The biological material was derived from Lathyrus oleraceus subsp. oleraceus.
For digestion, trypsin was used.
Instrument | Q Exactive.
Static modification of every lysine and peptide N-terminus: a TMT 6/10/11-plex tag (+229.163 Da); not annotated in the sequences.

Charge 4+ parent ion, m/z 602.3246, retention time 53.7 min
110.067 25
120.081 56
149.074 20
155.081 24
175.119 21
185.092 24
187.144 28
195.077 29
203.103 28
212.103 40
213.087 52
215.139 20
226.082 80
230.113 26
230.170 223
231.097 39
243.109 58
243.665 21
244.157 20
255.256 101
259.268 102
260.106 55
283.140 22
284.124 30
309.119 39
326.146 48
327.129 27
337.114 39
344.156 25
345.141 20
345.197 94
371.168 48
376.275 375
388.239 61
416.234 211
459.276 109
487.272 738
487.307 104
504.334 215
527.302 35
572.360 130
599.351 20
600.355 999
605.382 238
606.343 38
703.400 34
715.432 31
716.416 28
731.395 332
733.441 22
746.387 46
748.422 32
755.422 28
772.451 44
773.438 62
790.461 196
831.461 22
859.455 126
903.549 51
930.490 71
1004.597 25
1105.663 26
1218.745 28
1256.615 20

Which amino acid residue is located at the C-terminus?
Lysine, K.

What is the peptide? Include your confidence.
DAALMQATENQTLGQTQK [near certain, 99%]

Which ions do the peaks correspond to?
376.275 y1+, 504.334 y2+, 605.382 y3+, 733.441 y4+, 790.461 y5+, 903.549 y6+, 1004.597 y7+, 345.197 b1+, 416.234 b2+, 487.272 b3+, 600.355 b4+, 731.395 b5+, 859.455 b6+, 930.490 b7+, 487.307 y2-NH3+, 244.157 y2-NH3++, 715.432 y4-H2O+, 716.416 y4-NH3+, 772.451 y5-H2O+, 773.438 y5-NH3+, 1256.615 b10-H2O+, 388.239 a2+, 459.276 a3+, 572.360 a4+, 703.400 a5+, 831.461 a6+, 187.144 int(TL-CO), 203.103 int(TE-CO), 212.103 int(QT-H2O), 213.087 int(TE-H2O), 215.139 int(TL), 230.113 int(QT), 231.097 int(TE), 243.109 int(NQ), 260.106 int(MQ), 326.146 int(NQT-H2O), 327.129 int(TEN-H2O), 344.156 int(NQT), 345.141 int(TEN), 230.170 whole tag

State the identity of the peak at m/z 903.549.
m/z 903.549, ion y6+, the last 6 residues (LGQTQK), charge 1+.

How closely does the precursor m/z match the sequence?
The error is +2.8 ppm relative to the theoretical m/z of 602.3229.

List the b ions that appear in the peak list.
b1, b2, b3, b4, b5, b6 and b7.